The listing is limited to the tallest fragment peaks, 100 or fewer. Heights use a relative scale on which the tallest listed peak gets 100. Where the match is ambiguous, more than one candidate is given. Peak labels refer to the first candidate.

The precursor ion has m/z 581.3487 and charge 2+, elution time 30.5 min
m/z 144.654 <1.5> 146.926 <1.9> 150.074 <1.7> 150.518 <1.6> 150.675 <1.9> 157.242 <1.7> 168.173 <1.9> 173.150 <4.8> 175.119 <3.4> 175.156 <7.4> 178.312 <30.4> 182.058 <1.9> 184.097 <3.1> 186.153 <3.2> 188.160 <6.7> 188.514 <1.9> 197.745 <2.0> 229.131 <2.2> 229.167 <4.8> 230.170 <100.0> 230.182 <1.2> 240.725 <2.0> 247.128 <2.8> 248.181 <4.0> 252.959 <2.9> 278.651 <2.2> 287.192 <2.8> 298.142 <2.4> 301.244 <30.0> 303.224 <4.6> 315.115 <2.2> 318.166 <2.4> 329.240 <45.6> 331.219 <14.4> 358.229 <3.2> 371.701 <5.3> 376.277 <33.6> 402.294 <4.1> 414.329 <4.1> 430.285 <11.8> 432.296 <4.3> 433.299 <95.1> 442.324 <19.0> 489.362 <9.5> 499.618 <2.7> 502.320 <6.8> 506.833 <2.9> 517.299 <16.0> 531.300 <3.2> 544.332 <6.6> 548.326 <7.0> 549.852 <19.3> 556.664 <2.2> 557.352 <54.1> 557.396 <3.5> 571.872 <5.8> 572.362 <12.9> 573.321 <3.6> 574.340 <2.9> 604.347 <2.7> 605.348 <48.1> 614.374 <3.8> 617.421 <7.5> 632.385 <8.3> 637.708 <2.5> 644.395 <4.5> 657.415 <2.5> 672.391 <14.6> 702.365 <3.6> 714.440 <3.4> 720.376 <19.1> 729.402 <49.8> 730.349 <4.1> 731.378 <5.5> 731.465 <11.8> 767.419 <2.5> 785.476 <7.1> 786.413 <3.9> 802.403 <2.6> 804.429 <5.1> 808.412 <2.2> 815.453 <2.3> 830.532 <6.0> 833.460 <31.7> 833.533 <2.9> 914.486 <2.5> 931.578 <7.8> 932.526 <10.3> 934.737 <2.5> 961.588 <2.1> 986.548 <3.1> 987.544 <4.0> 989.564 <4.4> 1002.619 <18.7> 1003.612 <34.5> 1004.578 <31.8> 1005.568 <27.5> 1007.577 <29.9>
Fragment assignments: whole tag = 230.170, a1 = 301.244, b1 = 329.240, y1 = 376.277, y2 = 433.299, y3-NH3 = 531.300, y3 = 548.326, b3 = 557.352, y4 = 605.348, b4 = 614.374, b5 = 729.402, y6-H2O = 815.453, y6 = 833.460
Putative peptide: (tmt)-VVEGDGK(tmt)
Confidence in the match: high
Mods: a TMT 6/10/11-plex tag on the N-terminus and a TMT 6/10/11-plex tag on K7; Theoretical neutral mass: 1160.6807 Da; Error: +1.9 ppm; Bond coverage: 5 of 6; Protein match: Leucine-rich repeat (LRR) family protein (MFC19.19, Q9FHI4); Order taken from the database: V2-E3

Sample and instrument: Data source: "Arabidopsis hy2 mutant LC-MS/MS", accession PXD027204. The specimen is from Arabidopsis thaliana. Experimental condition: strain: Col-4; material: seedlings; genotype: wild type; medium: half-strength Murashige and Skoog, 1% sucrose, agar; fraction: 5. Proteolysis: trypsin. Setup: Orbitrap Fusion Lumos, HCD.